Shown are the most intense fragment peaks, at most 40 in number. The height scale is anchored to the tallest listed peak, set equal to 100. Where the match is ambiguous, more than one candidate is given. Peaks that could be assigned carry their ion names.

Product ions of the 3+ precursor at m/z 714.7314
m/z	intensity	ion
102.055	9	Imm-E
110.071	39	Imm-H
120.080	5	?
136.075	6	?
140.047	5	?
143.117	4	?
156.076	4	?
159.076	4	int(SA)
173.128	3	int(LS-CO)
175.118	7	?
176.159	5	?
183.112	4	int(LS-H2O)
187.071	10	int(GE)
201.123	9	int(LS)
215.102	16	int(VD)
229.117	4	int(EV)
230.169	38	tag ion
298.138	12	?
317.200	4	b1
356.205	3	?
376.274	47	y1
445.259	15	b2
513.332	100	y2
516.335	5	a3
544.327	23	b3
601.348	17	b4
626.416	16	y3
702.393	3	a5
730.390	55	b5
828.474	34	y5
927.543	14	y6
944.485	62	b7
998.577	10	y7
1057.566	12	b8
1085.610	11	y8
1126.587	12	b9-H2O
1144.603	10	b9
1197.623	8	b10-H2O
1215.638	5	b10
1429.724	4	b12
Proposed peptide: (tmt)-SQVGEVDLSAVDSLHK(tmt)
Probability correct: 0.99
Modifications: a TMT 6/10/11-plex tag on the N-terminus and a TMT 6/10/11-plex tag on K16
Precursor error: -0.5 ppm
Explained intensity: 92%
Backbone bonds with an ion: 14 of 15
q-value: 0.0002
Species: Nematostella vectensis

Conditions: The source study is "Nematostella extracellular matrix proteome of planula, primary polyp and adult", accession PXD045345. Source organism: Nematostella vectensis. Experimental condition: material: decellularized mesoglea (extracellular matrix). The peptides result from digestion with trypsin. MS used: Q Exactive.